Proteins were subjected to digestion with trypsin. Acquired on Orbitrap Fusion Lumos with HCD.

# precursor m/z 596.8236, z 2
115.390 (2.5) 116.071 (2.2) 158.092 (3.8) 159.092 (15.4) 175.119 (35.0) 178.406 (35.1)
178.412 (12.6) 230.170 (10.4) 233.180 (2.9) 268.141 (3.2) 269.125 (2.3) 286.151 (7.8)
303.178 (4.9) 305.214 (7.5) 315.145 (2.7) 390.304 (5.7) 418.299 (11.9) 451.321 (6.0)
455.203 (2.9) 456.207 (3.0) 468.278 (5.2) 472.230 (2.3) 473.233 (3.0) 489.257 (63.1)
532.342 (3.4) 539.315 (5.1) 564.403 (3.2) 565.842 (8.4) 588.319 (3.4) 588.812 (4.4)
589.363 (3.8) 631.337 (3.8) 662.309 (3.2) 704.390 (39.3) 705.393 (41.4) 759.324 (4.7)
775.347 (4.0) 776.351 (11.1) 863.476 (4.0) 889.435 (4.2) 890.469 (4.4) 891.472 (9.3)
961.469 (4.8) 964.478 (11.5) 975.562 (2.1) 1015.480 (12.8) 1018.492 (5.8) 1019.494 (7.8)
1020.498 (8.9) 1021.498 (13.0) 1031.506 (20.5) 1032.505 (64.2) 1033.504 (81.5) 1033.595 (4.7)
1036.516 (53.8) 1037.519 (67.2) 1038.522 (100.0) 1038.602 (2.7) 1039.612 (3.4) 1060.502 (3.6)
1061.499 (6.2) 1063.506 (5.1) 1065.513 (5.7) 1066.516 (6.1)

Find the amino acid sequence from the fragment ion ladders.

At charge 2+, a precursor m/z of 596.8236 gives a neutral mass of 1191.633 Da.

The y-ion series, read from the C-terminus, with a start of 19.018 (water plus a proton):
y1 175.119: +156.101 = R
y2 303.178: +128.059 = Q
y3 489.257: +186.079 = W
y 775.347: +286.090 = a stretch of undetermined residues
Last y -> MH+ (whole peptide): 417.29 = L/I with the terminal +304.21

b fragments, read from the N-terminus, starting with one proton (1.007):
b1 418.299: +417.292 = L/I with the terminal +304.21
b2 532.342: +114.043 = N
b3 589.363: +57.021 = G
b4 704.390: +115.027 = D
b5 890.469: +186.079 = W
Interval from the last b ion to the full peptide (MH+ less H2O): 284.16 = maybe Q + R; order not shown

The match is the peptide [+304.2071]-INGDWQR. Its calculated mass is 1191.632 Da. The mass differences alone cannot distinguish L from I.

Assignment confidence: firm
Fragment matches: 489.257: y3+, 704.390: b4+, 175.119: y1+, 159.092: immonium W, 418.299: b1+, 286.151: y2-NH3+, 305.214: tag ion, 390.304: a1+, 303.178: y2+, 890.469: b5+, 775.347: y6+, 158.092: y1-NH3+, 589.363: b3+, 532.342: b2+, 472.230: y3-NH3+